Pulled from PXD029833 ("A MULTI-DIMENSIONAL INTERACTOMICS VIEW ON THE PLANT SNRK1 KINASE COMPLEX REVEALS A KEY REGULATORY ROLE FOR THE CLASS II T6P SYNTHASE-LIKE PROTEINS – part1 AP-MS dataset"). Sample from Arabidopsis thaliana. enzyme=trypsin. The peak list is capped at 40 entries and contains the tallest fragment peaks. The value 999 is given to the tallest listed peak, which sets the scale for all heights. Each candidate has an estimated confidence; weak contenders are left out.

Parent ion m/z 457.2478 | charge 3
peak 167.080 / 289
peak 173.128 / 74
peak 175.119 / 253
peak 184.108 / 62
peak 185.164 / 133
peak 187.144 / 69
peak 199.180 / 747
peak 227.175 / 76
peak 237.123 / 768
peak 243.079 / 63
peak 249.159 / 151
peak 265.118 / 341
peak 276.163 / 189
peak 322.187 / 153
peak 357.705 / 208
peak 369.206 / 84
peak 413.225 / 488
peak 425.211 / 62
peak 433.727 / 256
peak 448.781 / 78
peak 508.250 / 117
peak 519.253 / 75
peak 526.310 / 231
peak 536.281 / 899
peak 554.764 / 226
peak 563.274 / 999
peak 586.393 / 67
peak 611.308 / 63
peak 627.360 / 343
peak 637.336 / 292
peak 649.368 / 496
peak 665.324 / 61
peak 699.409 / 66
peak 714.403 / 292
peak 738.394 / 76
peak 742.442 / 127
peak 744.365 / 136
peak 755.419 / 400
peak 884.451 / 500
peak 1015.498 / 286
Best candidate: LLQMEQTLHTR
P(correct): 0.99
Modified residues: none
Precursor mass error: +2.3 ppm
Cleavages seen: 9 of 10
Neutral mass: 1368.722 Da
Order not shown by the fragments: none
Ion assignments: y1 = 175.119 | a2 = 199.180 | b2 = 227.175 | y2 = 276.163 | y6-H2O^2 = 369.206 | y3 = 413.225 | y7-H2O^2 = 433.727 | y8^2 = 508.250 | y4 = 526.310 | y9-H2O^2 = 563.274 | y5 = 627.360 | y6-NH3 = 738.394 | y6 = 755.419 | y7 = 884.451 | y8 = 1015.498